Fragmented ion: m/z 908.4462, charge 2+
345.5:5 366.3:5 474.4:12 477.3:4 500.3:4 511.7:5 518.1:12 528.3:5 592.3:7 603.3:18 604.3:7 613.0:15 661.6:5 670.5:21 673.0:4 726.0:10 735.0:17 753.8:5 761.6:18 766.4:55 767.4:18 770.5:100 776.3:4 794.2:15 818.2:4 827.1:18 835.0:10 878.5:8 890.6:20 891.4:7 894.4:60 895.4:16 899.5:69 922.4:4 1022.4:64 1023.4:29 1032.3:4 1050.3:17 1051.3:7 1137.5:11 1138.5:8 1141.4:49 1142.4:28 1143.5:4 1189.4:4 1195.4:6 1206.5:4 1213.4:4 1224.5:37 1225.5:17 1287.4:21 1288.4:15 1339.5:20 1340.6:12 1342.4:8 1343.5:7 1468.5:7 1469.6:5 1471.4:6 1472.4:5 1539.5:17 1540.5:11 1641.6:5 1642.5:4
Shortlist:
1) YIAEDSDKKYEEVAR (confidence 99%)
Modifications: none; Intensity explained: 76%; Cleavages seen: 13 of 14; Source protein: Tropomyosin (BEMITA_LOCUS3840, A0A9P0C3N4); Observed mass: 1814.878 Da
Peak annotations:
y13(2+)	770.5
p-H2O(2+)	899.5
y8	1022.4
y7	894.4
y6	766.4
y10	1224.5
y8+i	1023.4
y11(2+)	670.5
y11	1339.5
y5	603.3
y14(2+)	827.1
y6+i	767.4
b9	1050.3
y13	1539.5
y12(2+)	735.0
y10+i	1225.5
y7+i	895.4
y10(2+)	613.0
b7	794.2
y11+i	1340.6
y4	474.4
y9	1137.5
y13+i	1540.5
y9+i	1138.5
b11	1342.4
y12	1468.5
b9+i	1051.3
y5+i	604.3
b5	592.3
b11+i	1343.5
b12	1471.4
b10-H2O	1195.4
b14	1641.6
y12+i	1469.6
y8(2+)	511.7
b12+i	1472.4
b10	1213.4
b14+i	1642.5
b7-H2O	776.3
y10-H2O	1206.5
b4	477.3
b8	922.4
b9-H2O	1032.3

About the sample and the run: Sample from Bemisia tabaci. Recorded for this sample: material: whole adult insects; medium: cotton seedlings. The protein sample was treated with trypsin for digestion. The peptides were measured on LTQ Orbitrap Velos. Fragment tolerance: 0.5 m/z.